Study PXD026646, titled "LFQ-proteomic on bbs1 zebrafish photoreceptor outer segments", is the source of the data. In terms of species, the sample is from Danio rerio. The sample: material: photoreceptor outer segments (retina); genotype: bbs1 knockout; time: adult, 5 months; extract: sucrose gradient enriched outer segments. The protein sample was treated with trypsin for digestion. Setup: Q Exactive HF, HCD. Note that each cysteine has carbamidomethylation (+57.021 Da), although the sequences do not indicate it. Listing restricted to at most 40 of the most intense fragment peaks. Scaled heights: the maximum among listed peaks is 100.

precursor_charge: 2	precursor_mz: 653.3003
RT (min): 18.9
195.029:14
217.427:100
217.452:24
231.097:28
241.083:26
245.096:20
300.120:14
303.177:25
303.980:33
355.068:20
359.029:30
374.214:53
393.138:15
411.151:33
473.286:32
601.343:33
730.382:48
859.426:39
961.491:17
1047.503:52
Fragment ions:
ion	m/z
y2 +RQ	303.177
y3 +A	374.214
y4 +V	473.286
y5 +Q	601.343
y6 +E	730.382
y7 +E	859.426
y9 +ST	1047.503
b2-H2O	241.083
a2	231.097
ID: EESTEEQVARQ (secure, 99%)
Modifications: none | Chemical formula: C51H84N16O24 | Explained intensity: 51% | Bonds covered: 7 of 10 | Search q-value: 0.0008 | From protein: AFG3-like AAA ATPase 2 (afg3l2, A9JRG9) | Location: 783-793 | Neutral mass: 1304.586 Da | Order not shown by the fragments: S3-T4, R10-Q11